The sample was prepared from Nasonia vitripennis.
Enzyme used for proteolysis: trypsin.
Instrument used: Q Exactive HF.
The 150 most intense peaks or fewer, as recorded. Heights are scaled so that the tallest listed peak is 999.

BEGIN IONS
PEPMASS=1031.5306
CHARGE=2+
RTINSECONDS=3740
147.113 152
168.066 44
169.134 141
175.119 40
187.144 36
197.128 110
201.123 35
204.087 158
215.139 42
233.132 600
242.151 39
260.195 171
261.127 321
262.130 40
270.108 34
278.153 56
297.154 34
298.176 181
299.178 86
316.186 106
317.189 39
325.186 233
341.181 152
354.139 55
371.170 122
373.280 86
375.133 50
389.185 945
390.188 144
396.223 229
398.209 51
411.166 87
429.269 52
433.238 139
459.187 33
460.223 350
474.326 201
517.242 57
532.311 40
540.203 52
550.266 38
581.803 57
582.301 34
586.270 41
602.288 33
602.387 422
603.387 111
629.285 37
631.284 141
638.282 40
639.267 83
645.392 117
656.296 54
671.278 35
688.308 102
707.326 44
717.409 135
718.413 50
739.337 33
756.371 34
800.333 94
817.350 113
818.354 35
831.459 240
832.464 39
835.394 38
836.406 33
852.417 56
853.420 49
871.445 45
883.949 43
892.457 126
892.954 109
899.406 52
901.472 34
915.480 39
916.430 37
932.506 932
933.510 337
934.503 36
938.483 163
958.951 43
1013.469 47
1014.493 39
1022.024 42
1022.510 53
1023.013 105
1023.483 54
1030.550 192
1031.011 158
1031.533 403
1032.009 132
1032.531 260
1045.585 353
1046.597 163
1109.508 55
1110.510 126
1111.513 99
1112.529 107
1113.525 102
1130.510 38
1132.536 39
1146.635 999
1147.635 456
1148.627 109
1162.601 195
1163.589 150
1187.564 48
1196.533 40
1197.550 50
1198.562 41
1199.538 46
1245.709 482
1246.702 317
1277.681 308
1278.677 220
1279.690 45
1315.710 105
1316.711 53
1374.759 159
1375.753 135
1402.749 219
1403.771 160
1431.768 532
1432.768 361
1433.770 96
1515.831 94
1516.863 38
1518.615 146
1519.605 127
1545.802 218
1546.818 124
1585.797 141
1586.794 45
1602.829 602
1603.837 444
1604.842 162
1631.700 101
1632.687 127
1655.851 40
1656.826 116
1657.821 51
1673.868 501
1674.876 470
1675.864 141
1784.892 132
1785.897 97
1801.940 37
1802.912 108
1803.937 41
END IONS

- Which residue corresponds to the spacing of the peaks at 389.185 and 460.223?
  Gap: 71.038 | Match: alanine (A) | Residue mass: 71.037

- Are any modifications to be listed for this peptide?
  Yes, it bears oxidation on M1.

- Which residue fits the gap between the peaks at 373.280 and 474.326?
  The separation is 101.046, consistent with threonine (T) at residue mass 101.048.

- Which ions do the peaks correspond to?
  147.113 = y1 +K | 260.195 = y2 +L | 373.280 = y3 +I | 474.326 = y4 +T | 602.387 = y6 +GA | 717.409 = y7 +D | 831.459 = y8 +N | 932.506 = y9 +T | 1045.585 = y10 +I | 1146.635 = y11 +T | 1245.709 = y12 +V | 1374.759 = y13 +E | 1431.768 = y14 +G | 1545.802 = y15 +N | 1602.829 = y16 +G | 1673.868 = y17 +A | 1801.940 = y18 +Q | 901.472 = y18^2+ | 261.127 = b2 +M(ox)I | 389.185 = b3 +Q | 460.223 = b4 +A | 517.242 = b5 +G | 631.284 = b6 +N | 688.308 = b7 +G | 817.350 = b8 +E | 916.430 = b9 +V | 915.480 = y9-17 | 1585.797 = y16-17 | 1655.851 = y17-18 | 1656.826 = y17-17 | 1784.892 = y18-17 | 892.457 = y18-18^2+ | 197.128 = b2-64 | 325.186 = b3-64 | 371.170 = b3-18 | 396.223 = b4-64 | 671.278 = b7-17 | 800.333 = b8-17 | 852.417 = b9-64 | 1112.529 = b11-18 | 233.132 = a2 | 1022.510 = prec-18^2+ | 1023.013 = prec-17^2+ | 1031.533 = prec^2+ | 187.144 = TI-28 internal | 201.123 = VT internal | 215.139 = TI internal | 242.151 = IQ internal | 298.176 = TIT-18 internal | 316.186 = TIT internal | 262.130 = b2 isotope | 299.178 = TIT-18 internal isotope | 317.189 = TIT internal isotope | 390.188 = b3 isotope | 603.387 = y6 isotope | 718.413 = y7 isotope | 818.354 = b8 isotope | 832.464 = y8 isotope | 853.420 = b9-64 isotope | 892.954 = y18-18^2+ isotope | 933.510 = y9 isotope | 1046.597 = y10 isotope | 1113.525 = b11-18 isotope | 1147.635 = y11 isotope | 1246.702 = y12 isotope | 1375.753 = y13 isotope | 1432.768 = y14 isotope | 1433.770 = y14 2nd isotope | 1546.818 = y15 isotope | 1586.794 = y16-17 isotope | 1603.837 = y16 isotope | 1604.842 = y16 2nd isotope | 1657.821 = y17-17 isotope | 1674.876 = y17 isotope | 1785.897 = y18-17 isotope

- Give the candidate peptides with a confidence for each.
    M(ox)IQAGNGEVTITNDGATILK [0.99]

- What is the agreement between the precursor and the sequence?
  Theory gives m/z 1031.5279; the error is then +2.6 ppm.

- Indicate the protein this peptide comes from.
  T-complex protein 1 subunit delta (100118805, A0A7M7G3I7), residues 50 to 69.

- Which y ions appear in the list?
  y1, y2, y3, y4, y6, y7, y8, y9, y10, y11, y12, y13, y14, y15, y16, y17 and y18.